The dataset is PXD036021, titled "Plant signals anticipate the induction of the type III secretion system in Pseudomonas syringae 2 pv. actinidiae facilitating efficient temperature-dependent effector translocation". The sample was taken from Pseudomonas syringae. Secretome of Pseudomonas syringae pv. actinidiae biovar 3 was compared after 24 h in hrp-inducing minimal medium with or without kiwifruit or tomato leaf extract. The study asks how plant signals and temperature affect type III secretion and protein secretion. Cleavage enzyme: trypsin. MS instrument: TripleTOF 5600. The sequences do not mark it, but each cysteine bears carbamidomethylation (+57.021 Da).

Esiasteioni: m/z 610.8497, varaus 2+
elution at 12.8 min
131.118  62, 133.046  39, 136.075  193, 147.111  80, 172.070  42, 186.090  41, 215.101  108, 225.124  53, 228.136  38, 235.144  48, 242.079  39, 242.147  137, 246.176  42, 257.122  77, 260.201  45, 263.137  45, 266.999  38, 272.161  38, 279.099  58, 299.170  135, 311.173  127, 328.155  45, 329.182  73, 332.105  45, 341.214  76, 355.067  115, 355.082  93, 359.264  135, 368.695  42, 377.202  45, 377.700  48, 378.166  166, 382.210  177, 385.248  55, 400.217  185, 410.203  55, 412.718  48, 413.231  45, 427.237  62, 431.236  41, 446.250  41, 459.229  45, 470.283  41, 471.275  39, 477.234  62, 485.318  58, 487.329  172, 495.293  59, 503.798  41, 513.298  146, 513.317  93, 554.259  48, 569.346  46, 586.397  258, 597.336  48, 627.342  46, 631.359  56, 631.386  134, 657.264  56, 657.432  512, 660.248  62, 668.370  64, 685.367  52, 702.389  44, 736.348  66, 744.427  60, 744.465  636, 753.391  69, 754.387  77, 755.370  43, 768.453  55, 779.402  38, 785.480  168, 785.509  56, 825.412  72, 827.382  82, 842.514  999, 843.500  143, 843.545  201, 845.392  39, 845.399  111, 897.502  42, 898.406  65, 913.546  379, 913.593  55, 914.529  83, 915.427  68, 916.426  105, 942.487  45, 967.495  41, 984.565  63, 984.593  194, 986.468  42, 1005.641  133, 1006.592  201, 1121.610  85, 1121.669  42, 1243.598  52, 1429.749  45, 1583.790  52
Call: VDYVIQSGVLK (99%)
Modified residues: none; Calculated mass: 1219.6812 Da; Intensity explained: 23%; Bonds covered: 8 of 10; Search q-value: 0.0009; Precursor neutral mass: 1219.685 Da; Order not fixed by the main ion series: Q6-G8
Annotation:
744.465 → y7
1006.592 → y9
843.545 → y8
136.075 → Imm-Y
378.166 → b3
359.264 → y3
631.386 → y6
845.399 → b8-NH3
215.101 → b2
1121.610 → y10
147.111 → y1
477.234 → b4
495.293 → y9-NH3 2+
459.229 → b4-H2O
260.201 → y2
503.798 → y9 2+
Likely also present: IQSAINGCAAGQAVQLVK [z=3] - b3 329.182, b4 400.217, b6 627.342, y6 657.432, y8 842.514, y9 913.546, b10 986.468